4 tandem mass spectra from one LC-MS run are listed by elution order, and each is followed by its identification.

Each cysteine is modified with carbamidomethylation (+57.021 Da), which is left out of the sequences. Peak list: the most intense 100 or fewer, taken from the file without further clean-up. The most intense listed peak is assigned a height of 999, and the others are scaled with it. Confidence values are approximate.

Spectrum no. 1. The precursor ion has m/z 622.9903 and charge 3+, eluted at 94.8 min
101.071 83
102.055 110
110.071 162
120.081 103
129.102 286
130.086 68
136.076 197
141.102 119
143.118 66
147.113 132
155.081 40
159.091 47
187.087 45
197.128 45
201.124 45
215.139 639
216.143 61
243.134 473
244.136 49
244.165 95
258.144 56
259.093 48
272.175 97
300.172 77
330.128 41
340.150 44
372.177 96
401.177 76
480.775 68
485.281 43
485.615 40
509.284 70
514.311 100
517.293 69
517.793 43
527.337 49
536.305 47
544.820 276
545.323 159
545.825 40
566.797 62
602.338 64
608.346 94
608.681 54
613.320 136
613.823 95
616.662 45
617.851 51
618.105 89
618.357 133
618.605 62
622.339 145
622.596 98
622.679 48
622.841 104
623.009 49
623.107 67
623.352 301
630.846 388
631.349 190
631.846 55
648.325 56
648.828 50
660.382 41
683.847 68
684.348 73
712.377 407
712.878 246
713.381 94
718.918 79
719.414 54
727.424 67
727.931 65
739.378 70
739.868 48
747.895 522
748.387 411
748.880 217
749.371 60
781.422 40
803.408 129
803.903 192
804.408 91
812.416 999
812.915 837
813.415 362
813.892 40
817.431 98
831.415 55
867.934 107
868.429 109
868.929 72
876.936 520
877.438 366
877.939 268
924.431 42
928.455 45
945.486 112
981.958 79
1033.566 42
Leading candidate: IEEAYGDVSGLCRRLK selected as M+1
Reliability: 99%
Theoretical neutral mass: 1864.9465 Da
Matched intensity: 63%
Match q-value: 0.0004
Neutral mass: 1865.949 Da (M+1 peak)
Annotated peaks:
102.055	immonium E
129.102	y1-H2O
130.086	y1-NH3
136.076	immonium Y
147.113	y1
215.139	a2
216.143	a2 M+1
243.134	b2
244.136	b2 M+1
258.144	internal-SGL
259.093	internal-EE
330.128	internal-EEA
372.177	b3
536.305	y9-NH3++
544.820	y9++
545.323	y9++ M+1
545.825	y9++ M+2
602.338	y10++
630.846	y11++
631.349	y11++ M+1
631.846	y11++ M+2
712.377	y12++
712.878	y12++ M+1
713.381	y12++ M+2
739.378	y13-NH3++
747.895	y13++
803.408	y14-H2O++
803.903	y14-NH3++
804.408	y14-NH3++ M+1
812.416	y14++
812.915	y14++ M+1
813.415	y14++ M+2
867.934	y15-H2O++
868.429	y15-H2O++ M+1
868.929	y15-H2O++ M+2
876.936	y15++
877.438	y15++ M+1
877.939	y15++ M+2

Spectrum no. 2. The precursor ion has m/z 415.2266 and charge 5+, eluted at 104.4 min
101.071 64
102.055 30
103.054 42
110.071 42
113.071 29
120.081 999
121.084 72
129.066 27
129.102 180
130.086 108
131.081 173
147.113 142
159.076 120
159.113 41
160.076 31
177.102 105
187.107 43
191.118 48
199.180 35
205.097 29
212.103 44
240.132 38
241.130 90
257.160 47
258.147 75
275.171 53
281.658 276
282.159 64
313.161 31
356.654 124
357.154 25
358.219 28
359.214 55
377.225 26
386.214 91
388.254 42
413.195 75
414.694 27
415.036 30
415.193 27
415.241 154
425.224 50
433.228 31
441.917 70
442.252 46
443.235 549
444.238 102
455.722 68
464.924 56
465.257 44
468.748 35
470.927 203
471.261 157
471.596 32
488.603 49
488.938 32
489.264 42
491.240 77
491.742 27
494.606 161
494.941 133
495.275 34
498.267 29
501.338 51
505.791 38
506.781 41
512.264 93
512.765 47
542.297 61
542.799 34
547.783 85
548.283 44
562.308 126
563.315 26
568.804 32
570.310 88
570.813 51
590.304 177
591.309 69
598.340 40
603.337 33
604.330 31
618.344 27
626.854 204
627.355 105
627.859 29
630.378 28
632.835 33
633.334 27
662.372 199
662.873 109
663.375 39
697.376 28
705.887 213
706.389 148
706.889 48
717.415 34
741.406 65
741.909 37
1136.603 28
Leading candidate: TRAGGFASALERHSELLQK selected as M+1
Reliability: 99%
Theoretical neutral mass: 2070.0970 Da
Matched intensity: 74%
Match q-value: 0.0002
Neutral mass: 2071.097 Da (M+1 peak)
Annotated peaks:
101.071	immonium Q
102.055	immonium E
110.071	immonium H
120.081	immonium F
121.084	immonium F M+1
129.066	internal-AG
129.102	y1-H2O
130.086	y1-NH3
131.081	internal-AS-CO
147.113	y1
159.076	internal-AS
177.102	internal-GF-CO
205.097	internal-GF
241.130	b2-NH3
257.160	y2-H2O
258.147	y2-NH3
275.171	y2
358.219	a4
359.214	y6++
386.214	b4
388.254	y3
415.241	a5
425.224	b5-H2O
441.917	y11+++
442.252	y11+++ M+1
443.235	b5
444.238	b5 M+1
470.927	y12+++
471.261	y12+++ M+1
471.596	y12+++ M+2
494.606	y13+++
494.941	y13+++ M+1
495.275	y13+++ M+2
501.338	y4
505.791	y8++
562.308	a6
563.315	a6 M+1
570.310	y9++
570.813	y9++ M+1
590.304	b6
591.309	b6 M+1
618.344	y10-NH3++
626.854	y10++
627.355	y10++ M+1
627.859	y10++ M+2
630.378	y5
662.372	y11++
662.873	y11++ M+1
663.375	y11++ M+2
697.376	y12-NH3++
705.887	y12++
706.389	y12++ M+1
706.889	y12++ M+2
717.415	y6
741.406	y13++
741.909	y13++ M+1

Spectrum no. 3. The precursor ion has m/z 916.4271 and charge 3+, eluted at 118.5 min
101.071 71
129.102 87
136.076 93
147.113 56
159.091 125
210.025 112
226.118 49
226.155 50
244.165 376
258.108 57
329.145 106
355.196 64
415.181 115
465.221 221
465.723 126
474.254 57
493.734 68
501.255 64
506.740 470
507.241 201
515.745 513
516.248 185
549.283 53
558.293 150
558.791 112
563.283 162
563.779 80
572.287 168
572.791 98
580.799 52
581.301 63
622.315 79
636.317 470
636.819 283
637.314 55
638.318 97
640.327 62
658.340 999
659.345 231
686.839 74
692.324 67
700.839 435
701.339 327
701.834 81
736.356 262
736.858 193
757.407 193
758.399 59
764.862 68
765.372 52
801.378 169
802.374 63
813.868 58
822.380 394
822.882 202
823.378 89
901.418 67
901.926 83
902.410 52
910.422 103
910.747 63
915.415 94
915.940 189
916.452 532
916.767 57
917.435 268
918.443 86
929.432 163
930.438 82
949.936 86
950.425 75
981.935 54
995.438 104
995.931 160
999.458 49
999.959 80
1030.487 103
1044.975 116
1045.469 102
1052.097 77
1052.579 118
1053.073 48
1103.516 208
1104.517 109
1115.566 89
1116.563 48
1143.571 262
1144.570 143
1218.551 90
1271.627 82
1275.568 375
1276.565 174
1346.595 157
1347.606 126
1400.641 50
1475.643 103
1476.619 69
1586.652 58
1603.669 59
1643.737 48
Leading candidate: SAWRHYQTIQEAGDWCVPSTEPK selected as M+1
Reliability: 99%
Theoretical neutral mass: 2745.2605 Da
Matched intensity: 75%
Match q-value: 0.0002
Neutral mass: 2746.259 Da (M+1 peak)
Annotated peaks:
101.071	immonium Q
129.102	y1-H2O
136.076	immonium Y
147.113	y1
159.091	immonium W
226.155	y2-H2O
244.165	y2
258.108	internal-QE
329.145	internal-QEA
355.196	y3-H2O
415.181	internal-PSTE
465.221	b7++
465.723	b7++ M+1
474.254	y4
501.255	b4
506.740	b8-H2O++
507.241	b8-H2O++ M+1
515.745	b8++
516.248	b8++ M+1
563.283	b9-H2O++
572.287	b9++
572.791	b9++ M+1
636.317	b10++
636.819	b10++ M+1
638.318	b5
640.327	y6-H2O
658.340	y6
659.345	y6 M+1
692.324	b11-NH3++
700.839	b11++
701.339	b11++ M+1
701.834	b11++ M+2
736.356	b12++
736.858	b12++ M+1
757.407	y7
764.862	b13++
801.378	b6
813.868	b14-NH3++
822.380	b14++
822.882	b14++ M+1
823.378	b14++ M+2
910.422	prec-NH3+++
929.432	b7
930.438	b7 M+1
995.438	b16++
1030.487	b8
1044.975	b17++
1045.469	b17++ M+1
1103.516	y9
1104.517	y9 M+1
1115.566	a9
1116.563	a9 M+1
1143.571	b9
1144.570	b9 M+1
1218.551	y10
1271.627	b10
1275.568	y11
1276.565	y11 M+1
1346.595	y12
1347.606	y12 M+1
1475.643	y13

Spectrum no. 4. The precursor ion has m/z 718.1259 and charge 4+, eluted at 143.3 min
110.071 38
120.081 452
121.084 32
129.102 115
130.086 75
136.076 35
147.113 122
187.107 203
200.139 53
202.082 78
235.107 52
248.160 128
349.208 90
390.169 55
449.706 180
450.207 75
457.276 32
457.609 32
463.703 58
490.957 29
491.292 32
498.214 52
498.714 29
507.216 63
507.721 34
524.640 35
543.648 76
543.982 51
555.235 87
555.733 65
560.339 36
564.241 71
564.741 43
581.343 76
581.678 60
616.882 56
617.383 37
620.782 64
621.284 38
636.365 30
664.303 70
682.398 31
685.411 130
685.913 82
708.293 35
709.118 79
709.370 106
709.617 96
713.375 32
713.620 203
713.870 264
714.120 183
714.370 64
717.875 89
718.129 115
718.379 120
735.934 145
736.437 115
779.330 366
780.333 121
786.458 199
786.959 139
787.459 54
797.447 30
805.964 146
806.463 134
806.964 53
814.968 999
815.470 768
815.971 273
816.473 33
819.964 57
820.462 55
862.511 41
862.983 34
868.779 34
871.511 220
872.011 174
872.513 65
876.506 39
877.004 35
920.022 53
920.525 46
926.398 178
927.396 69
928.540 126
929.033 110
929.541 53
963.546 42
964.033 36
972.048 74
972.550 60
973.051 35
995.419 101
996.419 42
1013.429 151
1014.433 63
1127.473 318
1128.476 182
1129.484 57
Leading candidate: AGSRYEDFSNLGTTHLLRLTSSLTTK selected as M+1
Reliability: 99%
Theoretical neutral mass: 2867.4777 Da
Matched intensity: 87%
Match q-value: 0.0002
Neutral mass: 2868.474 Da (M+1 peak)
Annotated peaks:
110.071	immonium H
120.081	immonium F
121.084	immonium F M+1
129.102	y1-H2O
130.086	y1-NH3
136.076	immonium Y
147.113	y1
202.082	internal-SN
235.107	internal-FS
248.160	y2
349.208	y3
390.169	b7++
457.276	y12+++
457.609	y12+++ M+1
463.703	b8++
490.957	y13+++
491.292	y13+++ M+1
498.214	b9-H2O++
498.714	b9-H2O++ M+1
507.216	b9++
507.721	b9++ M+1
524.640	y14+++
543.648	y15+++
543.982	y15+++ M+1
555.235	b10-H2O++
555.733	b10-H2O++ M+1
560.339	y10++
564.241	b10++
564.741	b10++ M+1
581.343	y16+++
581.678	y16+++ M+1
616.882	y11++
617.383	y11++ M+1
620.782	b11++
621.284	b11++ M+1
664.303	b6
685.411	y12++
685.913	y12++ M+1
713.375	prec-H2O++++
713.620	prec-NH3++++
713.870	prec-NH3++++ M+1
714.120	prec-NH3++++ M+2
714.370	prec-NH3++++ M+3
717.875	prec++++
718.129	prec++++ M+1
718.379	prec++++ M+2
735.934	y13++
736.437	y13++ M+1
779.330	b7
780.333	b7 M+1
786.458	y14++
786.959	y14++ M+1
787.459	y14++ M+2
805.964	y15-H2O++
806.463	y15-H2O++ M+1
806.964	y15-H2O++ M+2
814.968	y15++
815.470	y15++ M+1
815.971	y15++ M+2
816.473	y15++ M+3
862.511	y16-H2O++
871.511	y16++
872.011	y16++ M+1
872.513	y16++ M+2
920.022	y17-NH3++
920.525	y17-NH3++ M+1
926.398	b8
927.396	b8 M+1
928.540	y17++
972.048	y18++
972.550	y18++ M+1
973.051	y18++ M+2
995.419	b9-H2O
996.419	b9-H2O M+1
1013.429	b9
1014.433	b9 M+1
1127.473	b10
1128.476	b10 M+1
1129.484	b10 M+2

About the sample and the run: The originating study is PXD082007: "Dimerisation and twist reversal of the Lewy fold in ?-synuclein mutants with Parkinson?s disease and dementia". Material from Homo sapiens was analysed. Recorded for this sample: material: brain; extract: sarkosyl-insoluble fraction; method: label-free LC-MS/MS, Q Exactive Plus. Cleaved with trypsin. The fragments were produced by HCD.